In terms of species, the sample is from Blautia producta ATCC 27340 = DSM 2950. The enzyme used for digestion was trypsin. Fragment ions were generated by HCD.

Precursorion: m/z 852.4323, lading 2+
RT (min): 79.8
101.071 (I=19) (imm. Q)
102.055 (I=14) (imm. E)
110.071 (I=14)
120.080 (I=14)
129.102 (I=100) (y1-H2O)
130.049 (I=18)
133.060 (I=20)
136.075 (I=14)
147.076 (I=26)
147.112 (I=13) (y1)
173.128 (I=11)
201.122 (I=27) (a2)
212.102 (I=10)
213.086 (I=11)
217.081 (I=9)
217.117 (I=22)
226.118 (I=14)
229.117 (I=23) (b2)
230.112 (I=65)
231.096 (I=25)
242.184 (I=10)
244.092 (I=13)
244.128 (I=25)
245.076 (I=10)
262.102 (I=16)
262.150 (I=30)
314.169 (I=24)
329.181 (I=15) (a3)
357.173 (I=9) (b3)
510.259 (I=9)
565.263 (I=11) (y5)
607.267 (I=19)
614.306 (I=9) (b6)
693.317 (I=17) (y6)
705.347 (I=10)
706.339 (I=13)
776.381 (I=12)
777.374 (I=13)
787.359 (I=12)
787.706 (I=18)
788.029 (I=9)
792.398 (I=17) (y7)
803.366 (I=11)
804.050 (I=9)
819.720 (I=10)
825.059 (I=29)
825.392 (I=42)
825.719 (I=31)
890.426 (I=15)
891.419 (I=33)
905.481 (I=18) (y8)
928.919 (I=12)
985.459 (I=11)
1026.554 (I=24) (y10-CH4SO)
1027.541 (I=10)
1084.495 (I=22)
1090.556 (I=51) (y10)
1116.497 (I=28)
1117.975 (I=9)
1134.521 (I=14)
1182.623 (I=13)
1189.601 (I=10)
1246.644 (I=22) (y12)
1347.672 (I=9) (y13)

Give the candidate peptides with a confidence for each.
LDQTGVGQLVQM[Oxidation]AAEK [very strong]

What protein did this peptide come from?
Pyruvate, phosphate dikinase (ppdK, A0ABX6JF43), residues 803 to 818.

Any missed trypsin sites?
None.